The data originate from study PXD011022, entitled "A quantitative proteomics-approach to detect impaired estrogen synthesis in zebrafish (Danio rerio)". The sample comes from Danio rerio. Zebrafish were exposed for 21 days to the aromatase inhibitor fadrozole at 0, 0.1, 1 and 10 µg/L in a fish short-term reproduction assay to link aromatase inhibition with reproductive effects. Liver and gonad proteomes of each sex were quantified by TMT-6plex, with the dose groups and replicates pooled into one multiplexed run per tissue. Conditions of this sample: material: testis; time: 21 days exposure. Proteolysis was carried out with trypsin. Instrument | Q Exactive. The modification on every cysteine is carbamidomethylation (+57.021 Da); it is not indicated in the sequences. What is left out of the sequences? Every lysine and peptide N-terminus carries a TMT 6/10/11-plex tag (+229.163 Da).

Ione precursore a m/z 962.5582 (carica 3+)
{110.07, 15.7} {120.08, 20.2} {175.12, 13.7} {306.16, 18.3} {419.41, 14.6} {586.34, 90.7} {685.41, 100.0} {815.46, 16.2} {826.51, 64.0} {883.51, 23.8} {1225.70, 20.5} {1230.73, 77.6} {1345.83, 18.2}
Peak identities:
  175.12 y1
  826.51 y7
  1230.73 y11
  586.34 b3
  685.41 b4
  883.51 b6
  1225.70 b10
  306.16 internal-PAH
  110.07 immonium H
  120.08 immonium F
Ranked matches:
1) QIDVPTLTGAFGILPAHVPTLQVLR 90%
Monoisotopic mass: 2884.6741 Da
Mass error: -7.4 ppm
Share of listed intensity explained: 90%
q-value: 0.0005
From protein: ATP synthase F(1) complex subunit delta, mitochondrial (atp5f1d, Q6P1J5)
Species: Danio rerio
Observed mass: 2884.653 Da
Stretches of unproven order: Q1-D3, P5-T6, L7-A10, F11-L14, P15-V18, P19-L24